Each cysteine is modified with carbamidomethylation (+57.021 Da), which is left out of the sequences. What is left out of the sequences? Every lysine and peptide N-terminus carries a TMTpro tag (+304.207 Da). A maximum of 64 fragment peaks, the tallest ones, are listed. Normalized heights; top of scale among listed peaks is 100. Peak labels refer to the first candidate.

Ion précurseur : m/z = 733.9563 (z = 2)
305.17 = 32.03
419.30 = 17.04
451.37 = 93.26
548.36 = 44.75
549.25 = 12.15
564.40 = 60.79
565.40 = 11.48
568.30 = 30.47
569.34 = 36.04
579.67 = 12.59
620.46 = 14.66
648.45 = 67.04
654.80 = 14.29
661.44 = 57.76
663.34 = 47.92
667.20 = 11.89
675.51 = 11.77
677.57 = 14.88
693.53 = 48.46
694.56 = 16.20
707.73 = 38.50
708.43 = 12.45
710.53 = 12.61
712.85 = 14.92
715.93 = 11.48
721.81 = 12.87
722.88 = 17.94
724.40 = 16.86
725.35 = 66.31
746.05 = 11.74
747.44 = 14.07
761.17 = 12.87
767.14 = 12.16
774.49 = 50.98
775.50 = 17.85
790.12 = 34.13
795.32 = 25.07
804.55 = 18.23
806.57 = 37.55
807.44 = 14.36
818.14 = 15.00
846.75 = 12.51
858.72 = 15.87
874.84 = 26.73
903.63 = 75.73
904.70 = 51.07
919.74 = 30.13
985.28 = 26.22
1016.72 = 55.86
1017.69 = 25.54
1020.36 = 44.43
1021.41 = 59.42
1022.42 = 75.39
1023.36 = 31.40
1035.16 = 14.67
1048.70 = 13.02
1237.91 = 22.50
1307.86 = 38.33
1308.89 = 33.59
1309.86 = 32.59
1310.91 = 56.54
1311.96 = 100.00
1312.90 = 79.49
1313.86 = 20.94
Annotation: 451.37 (y1 +K), 564.40 (y2 +I), 693.53 (y3 +E), 806.57 (y4 +L), 919.74 (y5 +L), 1048.70 (y6 +E), 419.30 (b1 +N), 548.36 (b2 +E), 661.44 (b3 +L), 774.49 (b4 +L), 903.63 (b5 +E), 1016.72 (b6 +I), 675.51 (y3-18), 725.35 (parent-18^2), 549.25 (b2 13C), 565.40 (y2 13C), 694.56 (y3 13C), 775.50 (b4 13C), 807.44 (y4 13C), 904.70 (b5 13C), 1017.69 (b6 13C)
Top candidate: NELLEIK, probability 0.50; or NEILELK, probability 0.50

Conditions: Organism(s): Homo sapiens. Sample details: strain: HEK293A; material: cells; extract: streptavidin pulldown of biotinylated proteins; multiplexed conditions: Galphaq(Q209L)-TurboID, Galphaq(wild type)-TurboID, TurboID-CaaX control. Peptides were generated by digestion with trypsin. Instrument and fragmentation method: Orbitrap Fusion, CID. Low-resolution MS/MS; allow 0.5 m/z on fragment masses.